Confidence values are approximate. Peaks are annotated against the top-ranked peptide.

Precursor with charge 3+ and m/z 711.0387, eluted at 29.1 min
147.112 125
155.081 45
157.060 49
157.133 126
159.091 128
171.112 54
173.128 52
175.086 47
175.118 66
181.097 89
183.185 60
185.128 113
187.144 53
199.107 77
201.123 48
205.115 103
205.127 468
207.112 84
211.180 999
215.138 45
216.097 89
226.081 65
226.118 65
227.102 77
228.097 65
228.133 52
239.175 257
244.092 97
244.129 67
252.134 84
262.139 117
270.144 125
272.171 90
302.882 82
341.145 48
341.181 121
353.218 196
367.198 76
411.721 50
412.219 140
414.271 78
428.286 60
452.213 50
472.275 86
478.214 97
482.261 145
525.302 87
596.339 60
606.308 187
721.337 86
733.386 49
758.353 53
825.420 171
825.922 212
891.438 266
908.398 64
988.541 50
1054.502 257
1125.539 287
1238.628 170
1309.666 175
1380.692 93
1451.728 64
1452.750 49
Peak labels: y1 147.112 | y2 262.139 | y4 478.214 | y5 606.308 | y6 721.337 | y8 891.438 | y9 1054.502 | y10 1125.539 | y11 1238.628 | y12 1309.666 | y13 1380.692 | y14 1451.728 | y16(2+) 825.420 | b2 239.175 | b3 353.218 | b4 482.261 | y2-18 244.129 | b7-18 733.386 | b10-18 988.541 | a2 211.180 | int. AL-28 157.133 | int. GL 171.112 | int. PT-18 181.097 | int. AL 185.128 | int. PT 199.107 | int. NE-28 216.097 | int. NE-18 226.081 | int. EP 227.102 | int. IN 228.133 | int. NE 244.092 | int. PTA-18 252.134 | int. PTA 270.144 | int. NEP 341.145 | int. PTAA 341.181 | int. PTAAA 412.219 | int. PTAAAL 525.302 | y16(2+) 13C 825.922
Hits:
1) (+26.02)-VINEPTAAALAYGLDKSEDK: 85%
2) none of these: 15%
Monoisotopic mass: 2130.0845 Da
Matched intensity: 72%
Cleavages seen: 15 of 19
Source protein: Stress-70 protein, mitochondrial (Hspa9, P38647)
Position in protein: 219-238
Species: Mus musculus
Observed mass: 2130.094 Da
Residues the ladder does not order: V1-I2, P5-T6, G13-L14, S17-E18

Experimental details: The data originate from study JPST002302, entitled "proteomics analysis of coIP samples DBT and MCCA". The sample was obtained from Mus musculus. The sample was digested using trypsin. The mass spectrometer used was Q Exactive, with HCD as the fragmentation method.